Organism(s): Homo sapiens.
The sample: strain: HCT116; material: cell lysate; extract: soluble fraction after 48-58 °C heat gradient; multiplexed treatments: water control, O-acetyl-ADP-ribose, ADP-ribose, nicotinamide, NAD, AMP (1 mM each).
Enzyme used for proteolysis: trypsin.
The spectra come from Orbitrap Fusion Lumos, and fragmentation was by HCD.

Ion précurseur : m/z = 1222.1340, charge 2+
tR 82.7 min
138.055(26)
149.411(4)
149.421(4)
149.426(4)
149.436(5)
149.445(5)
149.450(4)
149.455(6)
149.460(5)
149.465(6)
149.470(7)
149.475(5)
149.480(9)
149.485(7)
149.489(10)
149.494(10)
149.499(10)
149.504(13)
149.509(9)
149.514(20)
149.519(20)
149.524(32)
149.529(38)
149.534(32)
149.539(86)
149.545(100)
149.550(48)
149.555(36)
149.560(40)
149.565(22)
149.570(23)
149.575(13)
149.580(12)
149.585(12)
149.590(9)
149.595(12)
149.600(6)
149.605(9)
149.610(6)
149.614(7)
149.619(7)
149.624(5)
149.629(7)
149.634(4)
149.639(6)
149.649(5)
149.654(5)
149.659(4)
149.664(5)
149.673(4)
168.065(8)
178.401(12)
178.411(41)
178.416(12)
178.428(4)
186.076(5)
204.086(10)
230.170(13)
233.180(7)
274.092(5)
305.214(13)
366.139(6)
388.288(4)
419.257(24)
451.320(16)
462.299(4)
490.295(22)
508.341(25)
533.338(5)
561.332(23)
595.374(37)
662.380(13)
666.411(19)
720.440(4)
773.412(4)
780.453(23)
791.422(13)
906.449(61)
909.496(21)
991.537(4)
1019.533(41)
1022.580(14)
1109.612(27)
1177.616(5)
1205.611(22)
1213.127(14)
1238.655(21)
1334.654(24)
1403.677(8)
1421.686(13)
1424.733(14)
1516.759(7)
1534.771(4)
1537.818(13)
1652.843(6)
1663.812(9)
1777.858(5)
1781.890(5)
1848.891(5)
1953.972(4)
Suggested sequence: (tmtpro)-NAATEDLWESLENASGK(tmtpro), probability 99%
Modified residues: a TMTpro tag on the N-terminus and a TMTpro tag on K17
Formula: C93[13C]14H169N23[15N]4O37
Theoretical neutral mass: 2442.2524 Da
Mass error: +0.4 ppm
Backbone bonds with an ion: 16 of 16
Protein's organism: Homo sapiens
Peak labels: whole tag (305.214) | b(1) (419.257) | y(1) (451.320) | a(2) (462.299) | b(2) (490.295) | y(2) (508.341) | a(3) (533.338) | b(3) (561.332) | y(3) (595.374) | b(4) (662.380) | y(4) (666.411) | b(5)-H2O (773.412) | y(5) (780.453) | b(5) (791.422) | b(6) (906.449) | y(6) (909.496) | a(7) (991.537) | b(7) (1019.533) | y(7) (1022.580) | y(8) (1109.612) | a(8) (1177.616) | b(8) (1205.611) | precursor-H2O++ (1213.127) | y(9) (1238.655) | b(9) (1334.654) | b(10)-H2O (1403.677) | b(10) (1421.686) | y(10) (1424.733) | b(11)-H2O (1516.759) | b(11) (1534.771) | y(11) (1537.818) | y(12) (1652.843) | b(12) (1663.812) | b(13) (1777.858) | y(13) (1781.890) | b(14) (1848.891) | y(15) (1953.972)